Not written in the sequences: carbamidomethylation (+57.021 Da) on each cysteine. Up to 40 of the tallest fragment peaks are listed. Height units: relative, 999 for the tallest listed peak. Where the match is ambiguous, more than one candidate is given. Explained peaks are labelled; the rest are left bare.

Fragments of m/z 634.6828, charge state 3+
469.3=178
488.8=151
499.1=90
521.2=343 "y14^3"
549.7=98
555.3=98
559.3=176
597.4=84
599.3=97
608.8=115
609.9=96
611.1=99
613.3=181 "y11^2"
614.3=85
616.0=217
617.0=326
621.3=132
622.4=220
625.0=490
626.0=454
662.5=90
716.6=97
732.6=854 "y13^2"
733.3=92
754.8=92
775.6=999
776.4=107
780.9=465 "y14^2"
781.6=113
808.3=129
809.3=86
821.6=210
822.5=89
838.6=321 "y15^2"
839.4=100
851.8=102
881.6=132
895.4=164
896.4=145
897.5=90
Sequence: IIDPHTVEVHLTTGEIK
Confidence: 0.99
Runners-up: none in contention
Modified residues: none; Chemical formula: C85H140N22O27; Intensity explained: 26%; Bond coverage: 4 of 16; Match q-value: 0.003

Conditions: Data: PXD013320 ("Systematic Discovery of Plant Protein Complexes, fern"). The material is from Ceratopteris richardii. Sample conditions: run type: fraction series; material: frond extract; extract: native extract, size exclusion chromatography. The proteins were cleaved with trypsin. The mass spectrometer used for acquisition was Orbitrap Fusion. Expect fragment mass errors of up to 0.5 m/z.